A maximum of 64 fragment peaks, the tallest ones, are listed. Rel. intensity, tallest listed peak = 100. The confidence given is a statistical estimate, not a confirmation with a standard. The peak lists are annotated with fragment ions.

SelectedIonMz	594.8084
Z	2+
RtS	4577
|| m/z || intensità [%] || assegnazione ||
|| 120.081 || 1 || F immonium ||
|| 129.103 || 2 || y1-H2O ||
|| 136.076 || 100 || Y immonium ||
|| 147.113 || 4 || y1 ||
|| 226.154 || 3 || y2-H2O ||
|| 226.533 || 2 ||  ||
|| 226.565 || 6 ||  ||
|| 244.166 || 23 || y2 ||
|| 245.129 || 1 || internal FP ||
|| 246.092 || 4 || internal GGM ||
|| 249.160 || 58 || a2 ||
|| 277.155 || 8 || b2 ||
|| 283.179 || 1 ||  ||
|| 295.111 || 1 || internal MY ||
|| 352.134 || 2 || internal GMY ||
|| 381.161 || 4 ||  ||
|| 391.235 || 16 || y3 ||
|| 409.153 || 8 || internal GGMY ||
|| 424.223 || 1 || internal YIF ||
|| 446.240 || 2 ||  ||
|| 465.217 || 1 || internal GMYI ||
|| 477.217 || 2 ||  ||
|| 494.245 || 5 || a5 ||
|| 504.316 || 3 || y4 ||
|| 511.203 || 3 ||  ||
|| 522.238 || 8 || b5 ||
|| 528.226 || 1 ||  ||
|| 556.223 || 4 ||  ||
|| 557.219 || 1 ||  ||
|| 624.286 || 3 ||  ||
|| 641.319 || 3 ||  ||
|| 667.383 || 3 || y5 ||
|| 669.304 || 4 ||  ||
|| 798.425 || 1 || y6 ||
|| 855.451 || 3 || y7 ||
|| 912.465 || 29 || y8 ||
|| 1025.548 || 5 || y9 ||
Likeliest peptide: YLGGMYIFPK [high, 99%]
Calculated mass: 1187.6049 Da
Error: -2.2 ppm
Intensity explained: 89%
Cleavages seen: 9 of 9
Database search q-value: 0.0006
Precursor neutral mass: 1187.602 Da
Residues the ladder does not order: none

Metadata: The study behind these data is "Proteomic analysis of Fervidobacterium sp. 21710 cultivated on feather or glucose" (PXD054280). Recorded for this sample: organism: Fervidobacterium sp; strain: DSM 21710; genome: CP126500. Proteins were proteolysed with trypsin. Spectra from Orbitrap Exploris 480.